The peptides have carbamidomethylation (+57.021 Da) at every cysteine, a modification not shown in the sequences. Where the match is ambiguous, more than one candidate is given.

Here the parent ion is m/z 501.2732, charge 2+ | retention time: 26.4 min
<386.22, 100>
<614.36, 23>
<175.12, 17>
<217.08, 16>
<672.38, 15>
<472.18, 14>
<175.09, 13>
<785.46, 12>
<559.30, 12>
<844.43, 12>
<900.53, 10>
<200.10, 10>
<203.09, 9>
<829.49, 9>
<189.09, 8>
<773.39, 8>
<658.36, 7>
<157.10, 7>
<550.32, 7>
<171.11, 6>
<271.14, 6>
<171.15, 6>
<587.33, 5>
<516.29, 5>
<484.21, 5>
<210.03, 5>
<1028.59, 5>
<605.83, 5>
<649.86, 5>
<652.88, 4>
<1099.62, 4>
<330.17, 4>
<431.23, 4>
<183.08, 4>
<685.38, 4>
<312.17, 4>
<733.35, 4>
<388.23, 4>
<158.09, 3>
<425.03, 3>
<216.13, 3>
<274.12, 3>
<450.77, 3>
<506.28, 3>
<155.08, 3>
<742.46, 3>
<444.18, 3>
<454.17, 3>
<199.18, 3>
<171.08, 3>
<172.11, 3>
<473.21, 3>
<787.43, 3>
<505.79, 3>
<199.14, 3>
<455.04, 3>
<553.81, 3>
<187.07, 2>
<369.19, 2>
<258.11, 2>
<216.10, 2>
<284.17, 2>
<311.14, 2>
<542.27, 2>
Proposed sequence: SELLQQQR
Estimated probability: 99%
Alternative assignments: n/a
Calculated mass: 1000.5302 Da
Mass error: +1.7 ppm
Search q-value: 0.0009
Protein's organism: Chlamydomonas reinhardtii
Labelled peaks:
158.09 y1-NH3
175.12 y1
189.09 a2
217.08 b2
330.17 b3
431.23 y3
542.27 y4-NH3
559.30 y4
672.38 y5
785.46 y6
Likely also present: MAAQAQASKPQLTR, charge 3, m/z 500.94; its peaks: b2 203.09, b3 274.12, y5 614.36, y6 742.46, y7 829.49, y8 900.53, y9 1028.59, y10 1099.62

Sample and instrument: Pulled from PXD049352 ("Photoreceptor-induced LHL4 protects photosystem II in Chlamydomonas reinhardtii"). Species sampled: Chlamydomonas reinhardtii. Proteins were subjected to digestion with trypsin. Tandem mass spectra were obtained on Orbitrap Exploris 480.